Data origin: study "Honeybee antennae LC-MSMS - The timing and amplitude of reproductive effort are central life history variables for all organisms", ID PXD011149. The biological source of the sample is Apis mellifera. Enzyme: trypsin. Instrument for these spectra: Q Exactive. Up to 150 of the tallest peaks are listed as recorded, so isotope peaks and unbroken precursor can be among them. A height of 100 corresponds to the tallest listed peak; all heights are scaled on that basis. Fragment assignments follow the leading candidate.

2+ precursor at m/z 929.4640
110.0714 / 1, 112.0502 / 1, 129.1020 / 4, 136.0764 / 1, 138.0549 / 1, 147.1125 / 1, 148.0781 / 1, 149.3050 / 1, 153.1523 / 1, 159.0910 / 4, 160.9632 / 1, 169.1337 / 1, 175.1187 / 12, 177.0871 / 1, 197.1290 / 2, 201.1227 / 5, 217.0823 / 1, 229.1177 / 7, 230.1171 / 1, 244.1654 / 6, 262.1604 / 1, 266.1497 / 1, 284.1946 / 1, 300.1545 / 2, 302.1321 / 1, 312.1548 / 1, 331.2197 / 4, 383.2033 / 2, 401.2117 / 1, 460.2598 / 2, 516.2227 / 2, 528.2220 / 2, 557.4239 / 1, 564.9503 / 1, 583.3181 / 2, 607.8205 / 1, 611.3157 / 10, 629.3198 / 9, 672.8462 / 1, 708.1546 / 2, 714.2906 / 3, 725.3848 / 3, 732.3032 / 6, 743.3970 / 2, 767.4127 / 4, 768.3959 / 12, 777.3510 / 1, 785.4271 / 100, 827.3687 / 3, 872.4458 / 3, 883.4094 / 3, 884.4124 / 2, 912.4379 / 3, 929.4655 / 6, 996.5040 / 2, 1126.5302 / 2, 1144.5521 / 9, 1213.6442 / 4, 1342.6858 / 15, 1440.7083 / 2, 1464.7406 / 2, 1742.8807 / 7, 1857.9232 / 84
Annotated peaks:
* 175.12 = y1
* 331.22 = y2
* 460.26 = y3
* 785.43 = y6
* 1213.64 = y10
* 1342.69 = y11
* 1742.88 = y15
* 229.12 = b2
* 300.15 = b3
* 516.22 = b5
* 732.30 = b7
* 767.41 = y6-H2O
* 768.40 = y6-NH3
* 883.41 = y7-NH3
* 996.50 = y8-NH3
* 1440.71 = y12-NH3
* 714.29 = b7-H2O
* 827.37 = b8-H2O
* 201.12 = a2
* 929.47 = prec++
* 1857.92 = prec
* 169.13 = internal-PV-CO
* 197.13 = internal-PV
* 217.08 = internal-TD
* 312.15 = internal-DPV
* 611.32 = internal-PVEER
* 884.41 = y7-NH3 13C
Best match: DLATDESIIDPVEERR
Match probability: 99%
Mods: none
Monoisotopic mass: 1856.9116 Da
Mass error: +1.0 ppm
Share of listed intensity explained: 80%
Backbone bonds with an ion: 10 of 15
Source protein: Moesin/ezrin/radixin homolog 1 (LOC412799, A0A7M7LRJ2)
Residues: 501-516
Species: Apis mellifera
Order not fixed by the main ion series: T4-D5, I8-D10, P11-E13